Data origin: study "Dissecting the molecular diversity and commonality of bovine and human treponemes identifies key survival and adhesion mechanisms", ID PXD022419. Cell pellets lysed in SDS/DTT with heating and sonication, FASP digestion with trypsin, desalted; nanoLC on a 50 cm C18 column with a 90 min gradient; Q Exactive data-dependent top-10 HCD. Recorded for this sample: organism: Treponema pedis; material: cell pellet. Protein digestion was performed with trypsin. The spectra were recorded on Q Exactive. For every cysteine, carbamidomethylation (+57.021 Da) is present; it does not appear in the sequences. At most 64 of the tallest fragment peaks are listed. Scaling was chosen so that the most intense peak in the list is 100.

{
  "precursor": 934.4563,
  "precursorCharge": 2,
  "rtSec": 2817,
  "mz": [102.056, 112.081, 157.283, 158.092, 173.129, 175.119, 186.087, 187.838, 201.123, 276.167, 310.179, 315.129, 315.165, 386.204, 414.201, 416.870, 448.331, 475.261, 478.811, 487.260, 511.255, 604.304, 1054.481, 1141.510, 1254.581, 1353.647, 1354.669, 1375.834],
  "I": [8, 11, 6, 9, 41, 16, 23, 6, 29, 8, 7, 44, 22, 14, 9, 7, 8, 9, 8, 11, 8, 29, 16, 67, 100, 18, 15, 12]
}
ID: TVNAEVISSTFDEQATR (prob. 99%)
Formula: C78H126N22O31
Theoretical neutral mass: 1866.8959 Da
Precursor error: +1.1 ppm
Share of listed intensity explained: 81%
Source protein: Transcription termination factor Rho (rho, S6A8L5)
Measured neutral mass: 1866.898 Da
Assignments: y(11) 1254.581 | y(10) 1141.510 | int NAE 315.129 | a(2) 173.129 | y(5) 604.304 | b(2) 201.123 | int NA 186.087 | b(3) 315.165 | y(12) 1353.647 | y(1) 175.119 | y(9) 1054.481 | b(4) 386.204 | y(4) 475.261 | y(1)-NH3 158.092 | imm E 102.056 | y(2) 276.167